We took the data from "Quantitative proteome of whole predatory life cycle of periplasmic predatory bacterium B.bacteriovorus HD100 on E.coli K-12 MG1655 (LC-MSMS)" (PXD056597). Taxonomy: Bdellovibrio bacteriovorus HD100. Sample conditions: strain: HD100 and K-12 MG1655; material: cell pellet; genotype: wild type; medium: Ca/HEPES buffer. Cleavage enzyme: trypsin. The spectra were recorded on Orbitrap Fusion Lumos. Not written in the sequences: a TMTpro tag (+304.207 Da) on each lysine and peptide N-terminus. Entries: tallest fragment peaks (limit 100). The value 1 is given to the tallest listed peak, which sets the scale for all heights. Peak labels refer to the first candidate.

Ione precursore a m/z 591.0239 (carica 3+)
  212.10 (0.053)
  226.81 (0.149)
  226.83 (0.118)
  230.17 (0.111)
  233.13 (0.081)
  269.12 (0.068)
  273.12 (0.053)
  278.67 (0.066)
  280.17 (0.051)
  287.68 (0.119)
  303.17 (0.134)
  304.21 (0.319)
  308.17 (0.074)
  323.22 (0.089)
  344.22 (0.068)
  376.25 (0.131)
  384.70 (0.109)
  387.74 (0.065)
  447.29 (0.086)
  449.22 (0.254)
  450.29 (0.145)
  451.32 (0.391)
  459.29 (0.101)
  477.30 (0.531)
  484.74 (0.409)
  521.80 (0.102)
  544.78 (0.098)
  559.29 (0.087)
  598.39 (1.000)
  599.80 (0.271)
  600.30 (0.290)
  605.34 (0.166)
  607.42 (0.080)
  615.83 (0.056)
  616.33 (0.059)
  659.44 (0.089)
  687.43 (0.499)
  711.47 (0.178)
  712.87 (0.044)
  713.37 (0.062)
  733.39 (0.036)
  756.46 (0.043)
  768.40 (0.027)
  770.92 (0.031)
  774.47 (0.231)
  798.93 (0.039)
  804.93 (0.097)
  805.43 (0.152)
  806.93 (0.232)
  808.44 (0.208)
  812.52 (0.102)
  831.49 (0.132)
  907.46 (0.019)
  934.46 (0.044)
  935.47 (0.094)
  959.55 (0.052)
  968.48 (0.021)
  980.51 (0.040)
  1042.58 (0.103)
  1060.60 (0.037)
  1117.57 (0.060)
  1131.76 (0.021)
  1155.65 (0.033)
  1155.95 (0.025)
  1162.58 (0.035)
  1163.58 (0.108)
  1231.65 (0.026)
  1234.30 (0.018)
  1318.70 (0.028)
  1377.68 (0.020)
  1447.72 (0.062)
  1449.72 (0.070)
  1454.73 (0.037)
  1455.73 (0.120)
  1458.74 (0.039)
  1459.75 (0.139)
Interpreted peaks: y2 = 598.39 | b2 = 477.30 | b4 = 687.43 | y1 = 451.32 | b5 = 774.47 | y3 = 711.47 | b6 = 831.49 | b1 = 376.25 | b8-H2O = 1042.58 | y4 = 812.52 | b2-H2O = 459.29 | a4 = 659.44 | int. SGQ = 273.12 | b7 = 959.55 | b5-H2O = 756.46 | b8 = 1060.60
Interpretation: ATPLSGQTIFK
Match confidence: 99%
PTMs: only the fixed ones; Molecular formula: C69[13C]14H137N15[15N]4O22; Share of listed intensity explained: 39%; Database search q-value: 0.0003; From protein: PilZ domain-containing protein (Bd2717, Q6MJQ3); Protein positions: 2-12; Observed mass: 1770.050 Da; Order not fixed by the main ion series: P3-L4